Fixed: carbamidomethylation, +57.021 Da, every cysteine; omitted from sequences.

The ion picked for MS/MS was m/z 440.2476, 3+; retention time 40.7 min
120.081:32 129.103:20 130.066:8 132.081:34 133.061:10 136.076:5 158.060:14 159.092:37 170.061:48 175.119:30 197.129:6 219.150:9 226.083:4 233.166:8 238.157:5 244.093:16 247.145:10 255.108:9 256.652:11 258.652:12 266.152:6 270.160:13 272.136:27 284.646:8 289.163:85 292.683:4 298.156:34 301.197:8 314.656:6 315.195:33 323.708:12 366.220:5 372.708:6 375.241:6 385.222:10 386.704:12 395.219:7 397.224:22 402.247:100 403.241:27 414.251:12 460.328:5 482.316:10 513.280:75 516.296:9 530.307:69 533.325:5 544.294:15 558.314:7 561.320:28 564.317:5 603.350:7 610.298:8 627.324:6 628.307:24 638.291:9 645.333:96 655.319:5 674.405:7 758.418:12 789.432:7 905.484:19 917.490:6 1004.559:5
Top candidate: WKVFIDQINR
Estimated probability: 99%
Formula: C62H95N17O15; Calculated monoisotopic mass: 1317.7194 Da; Mass error: +1.2 ppm; Share of listed intensity explained: 69%; Bond coverage: 8 of 9; Species: Homo sapiens; Precursor neutral mass: 1317.721 Da
Annotated peaks: y1 (175.119), y2 (289.163), y3 (402.247), y4 (530.307), y5 (645.333), y6 (758.418), y7 (905.484), y8 (1004.559), b3 (414.251), b4 (561.320), b5 (674.405), b6 (789.432), b6 2+ (395.219), b7 (917.490), y2-NH3 (272.136), y3-NH3 (385.222), y4-NH3 (513.280), y5-H2O (627.324), y5-NH3 (628.307), y5-NH3 2+ (314.656), y9-NH3 2+ (558.314), b2-NH3 (298.156), b3-NH3 (397.224), b4-NH3 (544.294), b6-NH3 2+ (386.704), a4 (533.325), int VF-CO (219.150), int DQ (244.093), int VF (247.145), int KVF (375.241), Imm-F (120.081), Imm-W (159.092)

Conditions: Sample origin: Homo sapiens. Proteolysis was carried out with trypsin. Fragmentation method: HCD.